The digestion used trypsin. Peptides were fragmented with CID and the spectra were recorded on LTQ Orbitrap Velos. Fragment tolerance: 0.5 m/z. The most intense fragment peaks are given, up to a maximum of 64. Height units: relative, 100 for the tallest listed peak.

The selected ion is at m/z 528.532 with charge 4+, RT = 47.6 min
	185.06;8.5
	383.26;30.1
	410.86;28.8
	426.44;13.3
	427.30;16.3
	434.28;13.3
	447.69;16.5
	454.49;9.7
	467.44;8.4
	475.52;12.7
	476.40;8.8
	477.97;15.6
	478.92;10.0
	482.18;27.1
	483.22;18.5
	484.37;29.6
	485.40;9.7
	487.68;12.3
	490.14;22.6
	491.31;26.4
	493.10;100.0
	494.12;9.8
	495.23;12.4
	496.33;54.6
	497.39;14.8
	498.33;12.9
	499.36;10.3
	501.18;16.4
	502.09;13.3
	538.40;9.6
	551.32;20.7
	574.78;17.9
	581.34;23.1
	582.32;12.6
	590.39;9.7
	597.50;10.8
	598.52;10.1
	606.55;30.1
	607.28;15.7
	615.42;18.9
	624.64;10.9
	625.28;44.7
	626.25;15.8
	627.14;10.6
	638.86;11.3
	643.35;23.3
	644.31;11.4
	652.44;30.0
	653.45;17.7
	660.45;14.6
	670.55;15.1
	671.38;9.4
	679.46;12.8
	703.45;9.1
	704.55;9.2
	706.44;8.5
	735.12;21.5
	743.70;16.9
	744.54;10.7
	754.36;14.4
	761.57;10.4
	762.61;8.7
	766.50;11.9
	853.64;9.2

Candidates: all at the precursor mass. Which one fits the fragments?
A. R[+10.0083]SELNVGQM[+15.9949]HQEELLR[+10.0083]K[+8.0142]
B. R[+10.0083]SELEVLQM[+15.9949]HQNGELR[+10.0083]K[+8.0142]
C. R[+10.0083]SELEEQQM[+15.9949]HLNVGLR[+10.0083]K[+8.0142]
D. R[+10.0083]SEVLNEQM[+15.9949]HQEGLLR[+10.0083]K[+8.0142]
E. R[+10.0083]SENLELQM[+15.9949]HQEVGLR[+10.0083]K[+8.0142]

Best fit: C
Counting the matched b and y ions gives 10 for A, 9 for B, 17 for C, 8 for D and 11 for E.

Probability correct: 99%
Fragment annotation: b4 = 496.33, b5 = 625.28, b3 = 383.26, y4 = 491.31, y9 2+ = 551.32, y10 2+ = 615.42, b5 isotope = 626.25, y8 2+ = 477.97, b4 isotope = 497.39, b6 = 754.36, y3 = 434.28, y11 2+ = 679.46, b12 2+ = 761.57, y5 = 590.39, y6 or b11 2+ = 704.55